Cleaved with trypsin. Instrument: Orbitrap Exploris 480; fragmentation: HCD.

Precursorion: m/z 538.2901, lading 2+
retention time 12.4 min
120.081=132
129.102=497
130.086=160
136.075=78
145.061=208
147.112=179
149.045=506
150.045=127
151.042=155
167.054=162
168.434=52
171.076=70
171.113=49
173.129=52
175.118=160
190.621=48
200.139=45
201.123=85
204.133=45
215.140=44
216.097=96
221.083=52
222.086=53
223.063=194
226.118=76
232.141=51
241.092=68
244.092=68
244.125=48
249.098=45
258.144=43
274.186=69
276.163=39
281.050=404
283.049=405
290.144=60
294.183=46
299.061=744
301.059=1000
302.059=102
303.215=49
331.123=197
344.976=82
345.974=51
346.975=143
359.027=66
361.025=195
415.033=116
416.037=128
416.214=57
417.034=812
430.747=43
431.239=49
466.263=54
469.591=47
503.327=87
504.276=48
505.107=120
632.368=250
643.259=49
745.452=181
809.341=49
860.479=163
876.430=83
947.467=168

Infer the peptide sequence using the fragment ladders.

The precursor sits at m/z 538.2901 with charge 2+, so the neutral mass is 1074.566 Da.

In the y series, reading runs from the C-terminus and begins at water plus a proton (19.018):
y1 147.112: +128.094 = K
y2 303.215: +156.103 = R
y4 503.327: +200.112 = a gap (could be L/I + S, or T + V, in either order)
y5 632.368: +129.041 = E
y6 745.452: +113.084 = L/I
y7 860.479: +115.027 = D
Spacing between the final y ion and MH+: 215.09 = a gap (could be N + T, or Q + S, in either order)

The b-ion series, read from the N-terminus, with a start of 1.007 (one proton):
b2 145.061: +144.054 = a gap (could be G + S, in either order)
b3 216.097: +71.036 = A
b4 331.123: +115.026 = D

Combined: {144.054}ADLE{200.112}RK. These steps give only the mass of each gap. Mass does not tell L from I, so L stands for either.

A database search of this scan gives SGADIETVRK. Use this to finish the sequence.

The gap of 144.054 is SG, calculated 144.053.
The gap of 200.112 is TV, calculated 200.116.
Peptide mass: 1074.567 Da (calculated).

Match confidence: firm, 99%
Annotated peaks:
- 129.102: y1-H2O+
- 632.368: y5+
- 145.061: b2+
- 331.123: b4+
- 745.452: y6+
- 147.112: y1+
- 860.479: y7+
- 130.086: y1-NH3+
- 216.097: b3+
- 503.327: y4+
- 466.263: y8++
- 303.215: y2+
- 430.747: y7++